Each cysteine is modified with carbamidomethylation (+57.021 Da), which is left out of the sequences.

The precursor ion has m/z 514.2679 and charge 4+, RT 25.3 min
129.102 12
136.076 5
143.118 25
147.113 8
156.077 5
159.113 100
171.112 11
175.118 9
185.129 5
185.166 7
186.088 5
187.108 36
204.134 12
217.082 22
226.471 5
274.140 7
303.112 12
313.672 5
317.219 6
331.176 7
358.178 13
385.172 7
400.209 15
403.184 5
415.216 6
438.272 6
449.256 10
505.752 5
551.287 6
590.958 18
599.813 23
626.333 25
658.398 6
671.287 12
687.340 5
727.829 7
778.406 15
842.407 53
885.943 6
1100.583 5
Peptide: AVIPANHNHPESEPMIIGK (90%)
Mods: none
Elemental formula: C90H144N26O27S
Calculated mass: 2053.0415 Da
Cleavages seen: 7 of 18
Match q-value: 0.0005
Precursor neutral mass: 2053.042 Da
Assigned peaks:
- 159.113: y3^2
- 187.108: y2-17
- 143.118: a2
- 217.082: internal ES
- 590.958: y16^3
- 400.209: b8-18^2
- 204.134: y2
- 129.102: y1-18
- 171.112: b2
- 147.113: y1
- 885.943: y16^2
- 317.219: y3
- 658.398: y6
- 186.088: internal AN
- 1100.583: y10

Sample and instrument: Conditions of this sample: organism: Mycobacterium smegmatis; material: cell lysate immunoprecipitate; treatment: anti-FLAG pull-down; time: 12 h growth. Peptides were produced with trypsin as the protease. Acquired on orbitrap with HCD.